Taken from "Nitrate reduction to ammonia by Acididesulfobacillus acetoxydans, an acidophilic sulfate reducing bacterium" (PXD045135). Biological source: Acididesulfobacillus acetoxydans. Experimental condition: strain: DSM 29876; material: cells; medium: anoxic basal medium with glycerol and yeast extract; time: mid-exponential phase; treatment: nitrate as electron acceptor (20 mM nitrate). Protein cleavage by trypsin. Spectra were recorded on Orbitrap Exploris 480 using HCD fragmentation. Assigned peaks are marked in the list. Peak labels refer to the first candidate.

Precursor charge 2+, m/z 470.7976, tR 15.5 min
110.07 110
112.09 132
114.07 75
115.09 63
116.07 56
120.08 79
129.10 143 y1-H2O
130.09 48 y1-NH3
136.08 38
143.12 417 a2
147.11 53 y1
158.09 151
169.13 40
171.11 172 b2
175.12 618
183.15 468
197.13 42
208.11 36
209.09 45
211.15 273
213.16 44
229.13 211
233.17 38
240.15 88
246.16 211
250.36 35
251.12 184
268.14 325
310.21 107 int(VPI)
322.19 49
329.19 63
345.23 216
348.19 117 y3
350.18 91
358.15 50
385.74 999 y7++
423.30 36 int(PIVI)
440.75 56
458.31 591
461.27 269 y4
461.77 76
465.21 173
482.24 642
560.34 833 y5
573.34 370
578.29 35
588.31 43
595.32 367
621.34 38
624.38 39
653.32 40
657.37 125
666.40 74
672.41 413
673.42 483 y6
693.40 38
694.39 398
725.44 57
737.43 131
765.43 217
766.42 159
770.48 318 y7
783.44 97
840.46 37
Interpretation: AVPIVINSK
Confidence in the match: almost certain, 99%
Molecular formula: C43H77N11O12 | Monoisotopic mass: 939.5753 Da | Precursor mass error: +5.7 ppm | Intensity explained: 33% | Cleavages seen: 6 of 8 | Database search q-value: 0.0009 | Species: Acididesulfobacillus acetoxydans | Measured neutral mass: 939.581 Da | Stretches of unproven order: A1-V2, N7-S8